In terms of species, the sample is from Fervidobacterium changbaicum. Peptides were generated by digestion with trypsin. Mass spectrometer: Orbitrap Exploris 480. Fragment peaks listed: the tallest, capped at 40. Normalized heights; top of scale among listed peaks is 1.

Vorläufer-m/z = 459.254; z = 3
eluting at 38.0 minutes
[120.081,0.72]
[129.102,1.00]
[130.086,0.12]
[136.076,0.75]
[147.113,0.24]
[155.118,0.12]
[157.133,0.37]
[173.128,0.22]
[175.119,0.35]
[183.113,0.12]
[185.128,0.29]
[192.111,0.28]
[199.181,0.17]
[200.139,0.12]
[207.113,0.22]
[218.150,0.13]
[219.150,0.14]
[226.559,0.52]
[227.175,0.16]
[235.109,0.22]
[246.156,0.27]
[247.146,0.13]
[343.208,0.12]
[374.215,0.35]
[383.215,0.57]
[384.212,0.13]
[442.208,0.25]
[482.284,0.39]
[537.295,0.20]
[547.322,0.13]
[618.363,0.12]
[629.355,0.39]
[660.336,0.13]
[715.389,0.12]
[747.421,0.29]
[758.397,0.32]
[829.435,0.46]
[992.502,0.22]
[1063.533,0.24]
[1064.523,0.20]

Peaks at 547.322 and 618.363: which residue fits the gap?
The observed gap, 71.041, agrees with the residue mass of alanine (A), 71.037.

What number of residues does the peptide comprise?
Its length is 12 residues.

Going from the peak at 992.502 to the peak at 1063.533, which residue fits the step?
They sit 71.031 apart, and that matches alanine (A) (residue mass 71.037).

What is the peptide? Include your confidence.
* KAIAYAEFVHAR (0.99)

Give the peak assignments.
120.081,imm. F
136.076,imm. Y
157.133,int. AI-CO
175.119,y1
183.113,b2-NH3
185.128,int. AI
192.111,y3 2+
200.139,b2
207.113,int. AY-CO
219.150,int. FV-CO
235.109,int. AY
246.156,y2
247.146,int. FV
383.215,y3
482.284,y4
547.322,b5
618.363,b6
629.355,y5
758.397,y6
829.435,y7
992.502,y8
1063.533,y9

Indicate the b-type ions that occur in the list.
b2, b5 and b6.

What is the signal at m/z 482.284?
The signal at m/z 482.284 is annotated y4: the last 4 residues (VHAR), charge 1+.

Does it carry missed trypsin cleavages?
Yes, 1: after K1.